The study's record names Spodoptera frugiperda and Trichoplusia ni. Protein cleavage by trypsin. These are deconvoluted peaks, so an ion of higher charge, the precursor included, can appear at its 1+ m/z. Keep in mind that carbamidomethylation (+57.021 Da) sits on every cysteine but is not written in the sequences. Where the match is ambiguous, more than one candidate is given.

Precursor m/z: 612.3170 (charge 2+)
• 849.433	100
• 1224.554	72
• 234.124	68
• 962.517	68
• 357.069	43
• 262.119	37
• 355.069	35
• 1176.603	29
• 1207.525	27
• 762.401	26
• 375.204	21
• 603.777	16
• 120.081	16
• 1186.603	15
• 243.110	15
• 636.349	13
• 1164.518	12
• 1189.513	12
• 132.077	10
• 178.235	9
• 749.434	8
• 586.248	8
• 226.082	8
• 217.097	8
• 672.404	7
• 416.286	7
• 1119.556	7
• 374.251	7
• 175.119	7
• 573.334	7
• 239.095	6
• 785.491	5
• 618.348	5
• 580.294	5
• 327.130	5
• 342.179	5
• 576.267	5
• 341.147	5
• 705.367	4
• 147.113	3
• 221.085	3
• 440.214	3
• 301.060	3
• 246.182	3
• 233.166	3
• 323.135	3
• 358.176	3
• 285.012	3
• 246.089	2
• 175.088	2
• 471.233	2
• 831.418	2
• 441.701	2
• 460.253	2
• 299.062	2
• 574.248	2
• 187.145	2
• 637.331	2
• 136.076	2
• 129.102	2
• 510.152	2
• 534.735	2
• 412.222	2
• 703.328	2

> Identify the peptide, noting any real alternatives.
1. NFISGSSDGLVK 99%

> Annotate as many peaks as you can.
120.081	immonium F
129.102	y1-H2O
147.113	y1
234.124	a2
246.182	y2
262.119	b2
358.176	b3-NH3
375.204	b3
416.286	y4
618.348	y6
762.401	y8
831.418	y9-H2O
849.433	y9
962.517	y10